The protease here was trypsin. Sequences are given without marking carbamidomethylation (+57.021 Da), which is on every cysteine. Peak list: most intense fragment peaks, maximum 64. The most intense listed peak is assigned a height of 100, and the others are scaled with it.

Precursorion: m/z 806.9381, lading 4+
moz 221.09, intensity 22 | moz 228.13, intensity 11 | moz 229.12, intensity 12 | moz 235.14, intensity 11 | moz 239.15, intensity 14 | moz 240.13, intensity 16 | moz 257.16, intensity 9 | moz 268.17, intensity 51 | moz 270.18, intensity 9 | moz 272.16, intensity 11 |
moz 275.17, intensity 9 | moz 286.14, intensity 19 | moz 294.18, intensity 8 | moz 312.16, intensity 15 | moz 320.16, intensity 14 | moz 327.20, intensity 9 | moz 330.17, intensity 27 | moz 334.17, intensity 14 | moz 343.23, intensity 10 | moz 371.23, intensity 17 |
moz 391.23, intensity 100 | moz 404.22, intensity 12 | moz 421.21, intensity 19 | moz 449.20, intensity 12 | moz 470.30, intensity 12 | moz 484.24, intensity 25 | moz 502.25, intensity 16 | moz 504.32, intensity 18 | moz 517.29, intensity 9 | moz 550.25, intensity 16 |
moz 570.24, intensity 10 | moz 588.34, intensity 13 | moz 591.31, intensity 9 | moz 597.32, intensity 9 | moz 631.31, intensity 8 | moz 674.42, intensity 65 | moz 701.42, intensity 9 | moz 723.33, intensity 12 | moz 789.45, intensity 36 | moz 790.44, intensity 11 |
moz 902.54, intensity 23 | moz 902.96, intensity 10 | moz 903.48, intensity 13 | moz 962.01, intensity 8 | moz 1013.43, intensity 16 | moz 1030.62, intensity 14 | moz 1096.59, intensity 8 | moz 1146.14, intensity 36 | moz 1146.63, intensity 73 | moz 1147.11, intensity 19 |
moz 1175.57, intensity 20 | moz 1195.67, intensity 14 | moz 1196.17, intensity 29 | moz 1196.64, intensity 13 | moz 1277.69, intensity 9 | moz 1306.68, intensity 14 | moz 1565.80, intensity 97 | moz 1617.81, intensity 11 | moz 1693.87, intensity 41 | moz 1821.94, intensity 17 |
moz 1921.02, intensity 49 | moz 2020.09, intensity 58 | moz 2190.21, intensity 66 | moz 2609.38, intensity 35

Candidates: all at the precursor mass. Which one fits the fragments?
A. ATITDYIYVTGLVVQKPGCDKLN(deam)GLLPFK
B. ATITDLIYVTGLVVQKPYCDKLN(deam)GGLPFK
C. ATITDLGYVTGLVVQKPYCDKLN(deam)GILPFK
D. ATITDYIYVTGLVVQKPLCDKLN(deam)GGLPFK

The answer is C.

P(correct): 99%
Annotated peaks: [(228.13, "internal VQ"), (229.12, "internal DL"), (257.16, "internal QK"), (268.17, "b3-H2O"), (270.18, "internal GLV"), (272.16, "internal TGL"), (286.14, "internal DLG"), (294.18, "y2"), (312.16, "internal ITD-H2O"), (320.16, "internal GYV"), (327.20, "internal VVQ"), (330.17, "internal ITD"), (334.17, "internal LGY"), (371.23, "internal VTGL"), (391.23, "y3"), (421.21, "internal GYVT"), (449.20, "internal DLGY"), (484.24, "b5-H2O"), (502.25, "b5"), (504.32, "y4"), (597.32, "b6-H2O"), (674.42, "y6"), (789.45, "y7"), (902.54, "y8"), (902.96, "y15-NH3++"), (1030.62, "y9"), (1146.14, "y20++"), (1146.63, "y20++ isotope"), (1195.67, "y21++"), (1196.17, "y21++ isotope"), (1565.80, "y13"), (1693.87, "y14"), (1821.94, "y15"), (1921.02, "y16"), (2020.09, "y17"), (2190.21, "y19")]